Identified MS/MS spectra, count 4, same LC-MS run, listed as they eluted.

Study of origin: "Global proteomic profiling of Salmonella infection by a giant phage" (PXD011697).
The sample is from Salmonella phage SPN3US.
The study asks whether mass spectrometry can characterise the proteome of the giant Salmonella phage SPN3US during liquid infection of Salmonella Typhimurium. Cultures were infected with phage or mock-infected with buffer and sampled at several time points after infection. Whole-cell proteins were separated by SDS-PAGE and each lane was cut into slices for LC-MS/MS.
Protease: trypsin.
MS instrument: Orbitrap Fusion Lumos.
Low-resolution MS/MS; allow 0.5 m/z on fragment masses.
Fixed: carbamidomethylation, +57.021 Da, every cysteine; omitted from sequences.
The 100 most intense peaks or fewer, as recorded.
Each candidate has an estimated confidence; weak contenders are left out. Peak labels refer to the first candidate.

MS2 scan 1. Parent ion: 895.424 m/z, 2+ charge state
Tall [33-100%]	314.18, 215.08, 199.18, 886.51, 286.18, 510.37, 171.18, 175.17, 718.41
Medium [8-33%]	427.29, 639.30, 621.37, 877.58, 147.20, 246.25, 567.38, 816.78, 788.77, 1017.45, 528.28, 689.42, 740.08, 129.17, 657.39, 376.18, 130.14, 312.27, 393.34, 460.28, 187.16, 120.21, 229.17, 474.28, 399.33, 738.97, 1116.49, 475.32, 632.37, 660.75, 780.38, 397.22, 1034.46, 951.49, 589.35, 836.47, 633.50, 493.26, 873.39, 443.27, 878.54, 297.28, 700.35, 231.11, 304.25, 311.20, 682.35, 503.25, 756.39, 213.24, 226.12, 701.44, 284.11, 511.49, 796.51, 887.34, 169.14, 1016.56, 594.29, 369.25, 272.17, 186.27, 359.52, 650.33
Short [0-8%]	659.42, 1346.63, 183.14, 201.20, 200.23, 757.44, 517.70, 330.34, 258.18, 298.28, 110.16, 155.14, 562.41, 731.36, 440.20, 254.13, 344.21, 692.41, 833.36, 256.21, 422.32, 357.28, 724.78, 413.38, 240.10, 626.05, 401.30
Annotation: 175.17 (y1 +R), 304.25 (y2 +E), 460.28 (y3 +R), 589.35 (y4 +E), 718.41 (y5 +E), 833.36 (y6 +D), 474.28 (y7(2+) +N), 1034.46 (y8 +S), 517.70 (y8(2+)), 567.38 (y9(2+) +V), 682.35 (y11(2+) +TE), 738.97 (y12(2+) +L), 215.08 (b2 +[Delta:H(2)C(2)]-MG), 314.18 (b3 +V), 427.29 (b4 +L), 528.28 (b5 +T), 657.39 (b6 +E), 756.39 (b7 +V), 443.27 (y3-17), 700.35 (y5-18), 1017.45 (y8-17), 1116.49 (y9-17), 1346.63 (y11-17), 510.37 (b5-18), 639.30 (b6-18), 187.16 (a2), 286.18 (a3), 399.33 (a4), 886.51 (prec-18(2+)), 511.49 (b5-18 13C)
Possible identities:
1) [Delta:H(2)C(2)]-MGVLTEVSNDEERER	highly likely
Monoisotopic mass: 1788.8312 Da
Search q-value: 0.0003
Residues whose order the peaks leave open: M1-G2

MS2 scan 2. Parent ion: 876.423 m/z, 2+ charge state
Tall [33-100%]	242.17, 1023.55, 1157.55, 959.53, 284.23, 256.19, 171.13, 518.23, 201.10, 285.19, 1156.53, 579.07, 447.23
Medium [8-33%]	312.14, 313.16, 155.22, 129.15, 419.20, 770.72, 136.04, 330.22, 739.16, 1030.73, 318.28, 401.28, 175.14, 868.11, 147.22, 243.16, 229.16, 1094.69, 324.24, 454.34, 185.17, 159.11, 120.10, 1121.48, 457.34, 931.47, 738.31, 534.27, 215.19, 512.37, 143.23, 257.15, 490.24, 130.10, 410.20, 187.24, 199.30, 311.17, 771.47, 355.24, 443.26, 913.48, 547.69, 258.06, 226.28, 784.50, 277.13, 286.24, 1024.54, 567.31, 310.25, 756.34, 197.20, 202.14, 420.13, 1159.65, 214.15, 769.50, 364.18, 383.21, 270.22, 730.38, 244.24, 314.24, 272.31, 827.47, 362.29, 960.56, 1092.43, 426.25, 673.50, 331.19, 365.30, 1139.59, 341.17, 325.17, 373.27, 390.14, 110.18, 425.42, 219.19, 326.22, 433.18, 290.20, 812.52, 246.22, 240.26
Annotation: 147.22 (y1 +K), 362.29 (y3 +SQ), 419.20 (y4 +G), 534.27 (y5 +N[Deamidated]), 784.50 (y7 +SY), 931.47 (y8 +F), 1156.53 (y11 +PGA), 579.07 (y11(2+)), 171.13 (b2 +AV), 242.17 (b3 +A), 410.20 (b5 +AP), 129.15 (y1-18), 214.15 (a3), 120.10 (immonium F), 136.04 (immonium Y), 159.11 (immonium W)
Possible identities:
1) AVAAPWPGAFSYN[Deamidated]GSQK	almost certain
Monoisotopic mass: 1750.8315 Da
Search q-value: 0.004
Residues whose order the peaks leave open: A1-V2, A4-P5, P7-A9, S11-Y12, S15-Q16

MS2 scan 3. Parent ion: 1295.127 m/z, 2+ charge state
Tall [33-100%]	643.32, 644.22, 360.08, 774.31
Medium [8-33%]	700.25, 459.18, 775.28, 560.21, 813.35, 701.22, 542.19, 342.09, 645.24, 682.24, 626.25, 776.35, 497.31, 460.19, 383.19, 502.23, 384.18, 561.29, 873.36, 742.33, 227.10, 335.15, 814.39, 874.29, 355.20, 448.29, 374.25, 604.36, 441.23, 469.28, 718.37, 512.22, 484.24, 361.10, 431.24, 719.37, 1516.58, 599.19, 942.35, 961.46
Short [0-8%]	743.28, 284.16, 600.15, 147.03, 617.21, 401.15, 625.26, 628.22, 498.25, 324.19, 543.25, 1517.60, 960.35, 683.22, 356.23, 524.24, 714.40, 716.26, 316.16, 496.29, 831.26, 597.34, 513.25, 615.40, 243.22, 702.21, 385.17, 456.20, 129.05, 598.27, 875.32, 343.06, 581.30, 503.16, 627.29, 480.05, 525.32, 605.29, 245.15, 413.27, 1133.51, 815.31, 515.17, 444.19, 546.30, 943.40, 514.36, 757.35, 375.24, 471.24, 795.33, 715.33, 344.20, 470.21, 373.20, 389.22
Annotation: 147.03 (y1 +K), 374.25 (y3 +NI), 546.30 (y5 +GD), 643.32 (y6 +P), 774.31 (y7 +M), 873.36 (y8 +V), 1133.51 (y10 +EM), 961.46 (b9), 129.05 (y1-18), 243.22 (y2-17), 471.24 (y4-18), 625.26 (y6-18), 626.25 (y6-17), 757.35 (y7-17), 627.29 (y6-17 13C)
Possible identities:
1) [Carbamyl]-TTDVTGTIELPEGVEMVMPGDNIK	highly likely
Monoisotopic mass: 2588.2350 Da
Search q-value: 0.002
Residues whose order the peaks leave open: T1-E9, L10-V14, E15-M16, G20-D21, N22-I23

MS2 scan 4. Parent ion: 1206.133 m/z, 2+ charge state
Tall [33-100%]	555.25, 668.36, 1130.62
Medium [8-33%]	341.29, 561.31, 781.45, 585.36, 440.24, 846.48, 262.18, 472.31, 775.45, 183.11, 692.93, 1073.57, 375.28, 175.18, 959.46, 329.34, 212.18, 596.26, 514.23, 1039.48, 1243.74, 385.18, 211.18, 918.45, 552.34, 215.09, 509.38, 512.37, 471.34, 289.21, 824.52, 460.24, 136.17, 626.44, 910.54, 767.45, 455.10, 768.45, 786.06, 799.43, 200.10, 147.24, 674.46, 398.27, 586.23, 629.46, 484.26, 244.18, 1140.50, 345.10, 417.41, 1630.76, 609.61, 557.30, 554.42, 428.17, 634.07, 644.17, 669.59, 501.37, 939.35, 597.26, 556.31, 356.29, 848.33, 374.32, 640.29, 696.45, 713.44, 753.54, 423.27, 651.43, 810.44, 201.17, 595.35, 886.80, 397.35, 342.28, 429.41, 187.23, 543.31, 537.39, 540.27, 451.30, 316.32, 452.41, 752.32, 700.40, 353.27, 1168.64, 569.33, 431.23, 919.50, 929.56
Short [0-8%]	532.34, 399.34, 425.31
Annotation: 147.24 (y1 +K), 345.10 (y3 +VV), 460.24 (y4 +D), 561.31 (y5 +T), 674.46 (y6 +L), 775.45 (y7 +T), 846.48 (y8 +A), 959.46 (y9 +L), 1073.57 (y10 +N), 1130.62 (y11 +G), 1243.74 (y12 +L), 1630.76 (y15 +EEE), 212.18 (b2 +[Delta:H(2)C(2)]-AN), 341.29 (b3 +E), 440.24 (b4 +V), 555.25 (b5 +D), 668.36 (b6 +L), 781.45 (b7 +L), 910.54 (b8 +E), 1039.48 (b9 +E), 1168.64 (b10 +E), 543.31 (y5-18), 423.27 (b4-17), 640.29 (a6), 1140.50 (a10), 556.31 (b5 13C)
Possible identities:
1) [Delta:H(2)C(2)]-ANEVDLLEEELGNLATLTDVVK	highly likely
Monoisotopic mass: 2410.2479 Da
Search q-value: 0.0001
Residues whose order the peaks leave open: A1-N2